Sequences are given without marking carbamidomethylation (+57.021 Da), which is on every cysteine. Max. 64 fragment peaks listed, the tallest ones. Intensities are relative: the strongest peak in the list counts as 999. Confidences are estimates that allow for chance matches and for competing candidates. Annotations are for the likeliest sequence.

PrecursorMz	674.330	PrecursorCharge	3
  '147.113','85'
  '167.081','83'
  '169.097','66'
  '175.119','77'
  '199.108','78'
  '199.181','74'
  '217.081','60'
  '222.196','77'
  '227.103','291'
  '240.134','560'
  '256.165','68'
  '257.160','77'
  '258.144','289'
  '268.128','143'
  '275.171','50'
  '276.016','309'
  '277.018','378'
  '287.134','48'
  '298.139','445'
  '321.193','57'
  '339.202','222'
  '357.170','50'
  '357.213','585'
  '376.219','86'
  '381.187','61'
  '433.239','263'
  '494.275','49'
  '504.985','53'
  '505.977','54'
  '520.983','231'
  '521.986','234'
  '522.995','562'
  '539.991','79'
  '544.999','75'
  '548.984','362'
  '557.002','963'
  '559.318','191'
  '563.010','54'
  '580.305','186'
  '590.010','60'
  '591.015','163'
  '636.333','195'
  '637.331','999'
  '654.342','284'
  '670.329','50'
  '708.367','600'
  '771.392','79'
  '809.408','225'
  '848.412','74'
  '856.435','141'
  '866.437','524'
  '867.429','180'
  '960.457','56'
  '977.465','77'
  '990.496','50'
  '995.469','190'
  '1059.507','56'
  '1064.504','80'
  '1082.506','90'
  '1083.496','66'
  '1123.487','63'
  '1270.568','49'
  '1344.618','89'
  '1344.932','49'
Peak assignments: 637.331 y6 | 708.367 y7 | 357.213 b3 | 240.134 b2-18 | 866.437 y9 | 298.139 internal PEA | 227.103 internal PE | 258.144 b2 | 654.342 b6 | 433.239 y4 | 809.408 y8 | 339.202 b3-18 | 636.333 b6-18 | 995.469 y10 | 580.305 y5 | 1082.506 y11 | 376.219 y3 | 147.113 y1 | 1064.504 y11-18 | 199.108 internal PE-28 | 257.160 y2-18 | 977.465 y10-18 | 848.412 y9-18 | 169.097 internal AP | 217.081 internal SE | 275.171 y2 | 1270.568 y13 | 287.134 internal GTQ
Peptide call: EKVPEAPSTSEGTAGFGTQK (0.99)
PTMs: none | Molecular formula: C86H137N23O33 | Monoisotopic mass: 2019.9749 Da | Matched intensity: 56% | Backbone bonds with an ion: 15 of 19 | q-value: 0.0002 | Precursor neutral mass: 2019.968 Da | Order not shown by the fragments: E1-K2, P4-A6, S8-T9

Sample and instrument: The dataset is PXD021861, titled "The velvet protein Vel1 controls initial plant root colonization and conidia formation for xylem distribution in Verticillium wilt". Source species: Verticillium dahliae JR2. The sample: strain: JR2; material: mycelium; medium: potato dextrose medium; time: 72 h growth; extract: GFP-Trap affinity pull-down. Proteins were digested with trypsin. Instrument used: Q Exactive HF. The peak lists were processed by MaxQuant, which moves fragments of known charge to their 1+ m/z.